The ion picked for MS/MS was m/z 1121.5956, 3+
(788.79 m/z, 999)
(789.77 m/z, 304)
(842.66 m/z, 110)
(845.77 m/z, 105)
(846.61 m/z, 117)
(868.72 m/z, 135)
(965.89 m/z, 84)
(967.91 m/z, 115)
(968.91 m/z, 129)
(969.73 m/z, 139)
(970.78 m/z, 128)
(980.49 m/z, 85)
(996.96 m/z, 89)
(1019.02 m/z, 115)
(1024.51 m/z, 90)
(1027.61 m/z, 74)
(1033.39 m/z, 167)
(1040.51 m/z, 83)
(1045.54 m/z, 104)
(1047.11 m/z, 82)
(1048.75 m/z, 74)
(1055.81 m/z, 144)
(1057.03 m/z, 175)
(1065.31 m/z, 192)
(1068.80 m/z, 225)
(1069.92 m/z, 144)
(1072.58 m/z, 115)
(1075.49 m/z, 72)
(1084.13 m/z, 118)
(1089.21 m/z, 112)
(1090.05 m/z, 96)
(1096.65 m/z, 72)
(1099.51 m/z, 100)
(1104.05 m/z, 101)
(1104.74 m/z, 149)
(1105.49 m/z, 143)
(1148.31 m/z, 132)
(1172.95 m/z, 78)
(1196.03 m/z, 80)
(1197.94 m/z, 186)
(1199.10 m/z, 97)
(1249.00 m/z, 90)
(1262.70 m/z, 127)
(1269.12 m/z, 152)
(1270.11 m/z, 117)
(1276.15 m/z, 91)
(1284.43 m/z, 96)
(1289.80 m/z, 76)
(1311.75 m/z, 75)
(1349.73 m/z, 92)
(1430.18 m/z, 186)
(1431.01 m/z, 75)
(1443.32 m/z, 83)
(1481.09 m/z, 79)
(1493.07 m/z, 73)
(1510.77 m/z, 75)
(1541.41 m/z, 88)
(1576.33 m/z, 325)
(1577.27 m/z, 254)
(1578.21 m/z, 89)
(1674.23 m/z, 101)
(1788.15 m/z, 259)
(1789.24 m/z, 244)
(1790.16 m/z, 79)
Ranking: {"ALVEQWLEVESQNFNPPISTIVFQLVFSK": "90%"}
Formula: C158H240N36O45
Precursor error: +1.5 ppm
Bond coverage: 8 of 28
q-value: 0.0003
Measured neutral mass: 3361.765 Da
Assignments:
788.79  y14++
845.77  y15++
868.72  y7+
967.91  y8+
969.73  b8+
1040.51  y18++
1068.80  b9+
1069.92  b9+ isotope
1148.31  y20++
1197.94  b10+ or y21++
1269.12  y11+
1270.11  y11+ isotope
1576.33  y14+
1577.27  y14+ isotope
1788.15  b15+
1789.24  b15+ isotope

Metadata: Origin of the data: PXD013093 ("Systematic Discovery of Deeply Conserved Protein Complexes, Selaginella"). The sample derives from Selaginella moellendorffii. Sample details: run type: fraction series; material: green tissue; extract: native protein extract, size exclusion chromatography; fraction: SEC fraction 26. Proteolysis was carried out with trypsin. Spectra were acquired on Orbitrap Fusion Lumos. Expect fragment mass errors of up to 0.5 m/z.